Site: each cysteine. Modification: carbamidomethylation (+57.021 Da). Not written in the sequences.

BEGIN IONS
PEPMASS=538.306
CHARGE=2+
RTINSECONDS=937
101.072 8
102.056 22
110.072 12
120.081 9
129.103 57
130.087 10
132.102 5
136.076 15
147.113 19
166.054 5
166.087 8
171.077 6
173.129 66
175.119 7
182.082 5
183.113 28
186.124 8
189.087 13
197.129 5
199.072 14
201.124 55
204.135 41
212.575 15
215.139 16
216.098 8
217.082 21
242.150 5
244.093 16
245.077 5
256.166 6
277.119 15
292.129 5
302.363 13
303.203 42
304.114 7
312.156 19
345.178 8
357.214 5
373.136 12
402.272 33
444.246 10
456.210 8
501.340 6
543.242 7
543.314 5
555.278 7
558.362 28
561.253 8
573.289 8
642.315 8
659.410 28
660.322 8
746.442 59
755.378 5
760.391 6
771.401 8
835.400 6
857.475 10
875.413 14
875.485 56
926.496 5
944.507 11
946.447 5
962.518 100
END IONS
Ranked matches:
1. ISESTGVVVGK [99%]
Molecular formula: C46H82N12O17; Explained intensity: 72%
Annotation:
Imm-E	102.06
y1-18	129.10
y1-17	130.09
y1	147.11
internal ST-18	171.08
a2	173.13
b2-18	183.11
y2-18	186.12
internal ST	189.09
internal SE-18	199.07
b2	201.12
y2	204.14
internal SE	217.08
internal GVV	256.17
y3	303.20
internal SES	304.11
b3-18	312.16
internal STGV	345.18
internal TGVV	357.21
y4	402.27
y5	501.34
y6	558.36
y7	659.41
y8	746.44
y9-18	857.48
y9	875.49
y10-18	944.51
y10	962.52

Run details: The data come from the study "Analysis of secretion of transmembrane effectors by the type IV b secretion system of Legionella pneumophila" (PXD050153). Sample from Legionella pneumophila. Digestion protease: trypsin. Instrument = Q Exactive; fragmentation = HCD.